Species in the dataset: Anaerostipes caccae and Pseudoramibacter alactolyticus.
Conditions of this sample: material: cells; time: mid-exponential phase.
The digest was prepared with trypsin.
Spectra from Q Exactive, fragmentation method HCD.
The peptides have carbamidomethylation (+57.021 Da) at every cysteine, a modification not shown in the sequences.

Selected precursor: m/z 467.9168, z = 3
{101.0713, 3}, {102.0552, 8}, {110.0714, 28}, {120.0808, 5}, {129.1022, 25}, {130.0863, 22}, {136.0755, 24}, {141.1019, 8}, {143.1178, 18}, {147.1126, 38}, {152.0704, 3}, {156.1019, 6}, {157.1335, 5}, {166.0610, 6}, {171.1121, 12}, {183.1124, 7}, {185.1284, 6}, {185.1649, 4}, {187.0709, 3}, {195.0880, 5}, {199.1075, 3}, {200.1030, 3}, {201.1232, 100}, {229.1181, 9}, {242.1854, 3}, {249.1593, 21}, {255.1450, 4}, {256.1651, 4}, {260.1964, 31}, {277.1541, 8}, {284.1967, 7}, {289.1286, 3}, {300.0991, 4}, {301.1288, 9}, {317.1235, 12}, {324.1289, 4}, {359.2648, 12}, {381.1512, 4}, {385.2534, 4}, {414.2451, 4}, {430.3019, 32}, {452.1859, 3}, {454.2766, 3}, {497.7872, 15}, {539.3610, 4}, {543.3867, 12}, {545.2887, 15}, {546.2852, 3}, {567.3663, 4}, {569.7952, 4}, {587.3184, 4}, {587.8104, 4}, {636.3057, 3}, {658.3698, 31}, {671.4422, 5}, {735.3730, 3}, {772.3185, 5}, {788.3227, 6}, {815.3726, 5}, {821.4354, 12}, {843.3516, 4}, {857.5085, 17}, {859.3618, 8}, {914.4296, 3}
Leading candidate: DLYH(ox)GEGALAVLK (confidence 45%)
Fragment matches:
a2: 201.1232
y1: 147.1126
y4: 430.3019
y2: 260.1964
imm. H: 110.0714
y1-H2O: 129.1022
imm. Y: 136.0755
y1-NH3: 130.0863
int LY-CO: 249.1593
int AV-CO: 143.1178
y9: 857.5085
y3: 359.2648
int YH(ox): 317.1235
y5: 543.3867
int AV: 171.1121
b2: 229.1181
imm. E: 102.0552
int LY: 277.1541
b8: 859.3618
int LAV: 284.1967
int AL: 185.1284
b7: 788.3227
y7: 671.4422
int AL-CO: 157.1335
y11 2+: 587.3184
int ALA: 256.1651
y2-H2O: 242.1854
int YH(ox)-CO: 289.1286
int GE: 187.0709